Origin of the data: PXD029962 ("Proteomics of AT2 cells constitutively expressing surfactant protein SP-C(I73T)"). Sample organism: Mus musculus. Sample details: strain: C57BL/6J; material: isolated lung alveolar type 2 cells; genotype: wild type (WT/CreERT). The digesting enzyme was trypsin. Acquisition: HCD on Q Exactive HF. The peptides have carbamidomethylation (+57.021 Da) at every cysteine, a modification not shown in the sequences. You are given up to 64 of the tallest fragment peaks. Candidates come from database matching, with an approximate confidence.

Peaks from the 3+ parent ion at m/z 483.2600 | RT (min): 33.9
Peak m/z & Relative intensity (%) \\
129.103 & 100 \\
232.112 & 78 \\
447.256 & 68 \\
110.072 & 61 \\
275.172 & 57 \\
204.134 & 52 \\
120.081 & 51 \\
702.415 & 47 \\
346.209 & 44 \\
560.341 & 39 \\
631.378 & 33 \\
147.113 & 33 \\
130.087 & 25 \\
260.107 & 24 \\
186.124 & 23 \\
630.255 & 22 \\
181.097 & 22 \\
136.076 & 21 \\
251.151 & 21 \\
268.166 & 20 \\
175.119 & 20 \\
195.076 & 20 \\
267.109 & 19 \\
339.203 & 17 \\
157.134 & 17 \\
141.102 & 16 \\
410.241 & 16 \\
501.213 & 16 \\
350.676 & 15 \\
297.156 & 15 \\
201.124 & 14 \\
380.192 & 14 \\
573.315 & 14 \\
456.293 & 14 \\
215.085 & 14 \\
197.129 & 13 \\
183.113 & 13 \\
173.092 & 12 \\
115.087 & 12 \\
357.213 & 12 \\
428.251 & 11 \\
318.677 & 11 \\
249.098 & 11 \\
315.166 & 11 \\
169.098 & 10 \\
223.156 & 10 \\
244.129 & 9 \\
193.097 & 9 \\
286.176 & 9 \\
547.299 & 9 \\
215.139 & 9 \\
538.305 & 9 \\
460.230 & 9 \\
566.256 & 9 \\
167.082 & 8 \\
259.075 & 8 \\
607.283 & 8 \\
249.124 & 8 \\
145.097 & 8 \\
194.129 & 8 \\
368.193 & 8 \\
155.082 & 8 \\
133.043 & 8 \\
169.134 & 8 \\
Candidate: QM[Oxidation]KNEVAALTAAGK - 0.99
Modifications: oxidation on M2; Chemical formula: C60H106N18O21S; Calculated mass: 1446.7501 Da; Precursor error: +5.6 ppm; Explained intensity: 45%; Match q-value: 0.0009; Source protein: ATP synthase F(1) complex subunit gamma, mitochondrial (Atp5f1c, Q91VR2); Residues: 113-126; Species: Mus musculus; Neutral mass: 1446.758 Da
Assigned peaks: 129.103 [y1-H2O], 130.087 [y1-NH3], 147.113 [y1], 186.124 [y2-H2O], 204.134 [y2], 244.129 [internal TAA], 259.075 [b2-NH3], 268.166 [internal ALT-H2O], 275.172 [y3], 286.176 [internal ALT], 346.209 [y4], 357.213 [internal AALT], 447.256 [y5], 501.213 [b4-NH3], 560.341 [y6], 630.255 [b5-NH3], 631.378 [y7], 702.415 [y8]